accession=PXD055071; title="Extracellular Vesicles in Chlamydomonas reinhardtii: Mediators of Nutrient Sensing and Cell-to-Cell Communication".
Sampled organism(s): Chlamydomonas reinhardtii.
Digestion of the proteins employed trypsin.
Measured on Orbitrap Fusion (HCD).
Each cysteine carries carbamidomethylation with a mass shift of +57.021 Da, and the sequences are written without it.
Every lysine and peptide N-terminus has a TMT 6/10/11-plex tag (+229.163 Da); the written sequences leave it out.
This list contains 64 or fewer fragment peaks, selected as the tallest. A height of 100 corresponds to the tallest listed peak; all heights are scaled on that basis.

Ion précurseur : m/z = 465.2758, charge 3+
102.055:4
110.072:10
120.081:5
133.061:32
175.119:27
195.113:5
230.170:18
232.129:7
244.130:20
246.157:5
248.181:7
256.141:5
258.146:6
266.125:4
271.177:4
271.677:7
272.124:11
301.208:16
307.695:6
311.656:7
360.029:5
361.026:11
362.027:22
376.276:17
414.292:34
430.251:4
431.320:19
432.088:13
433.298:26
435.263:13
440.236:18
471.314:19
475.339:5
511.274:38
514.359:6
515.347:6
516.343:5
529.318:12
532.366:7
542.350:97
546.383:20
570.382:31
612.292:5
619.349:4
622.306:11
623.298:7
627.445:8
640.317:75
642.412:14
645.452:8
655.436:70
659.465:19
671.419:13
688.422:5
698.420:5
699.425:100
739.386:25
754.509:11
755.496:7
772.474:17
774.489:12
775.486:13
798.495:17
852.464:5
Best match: ALQLVEAGHAR [99%]
Modifications: only the fixed ones
Calculated monoisotopic mass: 1392.8040 Da
Precursor mass error: +1.1 ppm
Matched intensity: 46%
Backbone bonds with an ion: 9 of 10
Protein: EGF-like domain-containing protein (CHLRE_16g690095v5, A0A2K3CW78)
Order not shown by the fragments: G8-H9
Interpreted peaks:
102.055:4 "immonium E"
110.072:10 "immonium H"
120.081:5 "none"
133.061:32 "none"
175.119:27 "y1"
195.113:5 "none"
230.170:18 "intact tag"
232.129:7 "none"
244.130:20 "none"
246.157:5 "y2"
248.181:7 "none"
256.141:5 "y5++"
258.146:6 "none"
266.125:4 "int AGH"
271.177:4 "none"
271.677:7 "none"
272.124:11 "none"
301.208:16 "b1"
307.695:6 "none"
311.656:7 "y6-H2O++"
360.029:5 "none"
361.026:11 "none"
362.027:22 "none"
376.276:17 "none"
414.292:34 "b2"
430.251:4 "none"
431.320:19 "none"
432.088:13 "none"
433.298:26 "none"
435.263:13 "none"
440.236:18 "y4"
471.314:19 "none"
475.339:5 "none"
511.274:38 "y5"
514.359:6 "a3"
515.347:6 "none"
516.343:5 "none"
529.318:12 "none"
532.366:7 "none"
542.350:97 "b3"
546.383:20 "none"
570.382:31 "none"
612.292:5 "none"
619.349:4 "none"
622.306:11 "y6-H2O"
623.298:7 "none"
627.445:8 "a4"
640.317:75 "y6"
642.412:14 "none"
645.452:8 "none"
655.436:70 "b4"
659.465:19 "none"
671.419:13 "none"
688.422:5 "none"
698.420:5 "none"
699.425:100 "none"
739.386:25 "y7"
754.509:11 "b5"
755.496:7 "none"
772.474:17 "none"
774.489:12 "none"
775.486:13 "none"
798.495:17 "none"
852.464:5 "y8"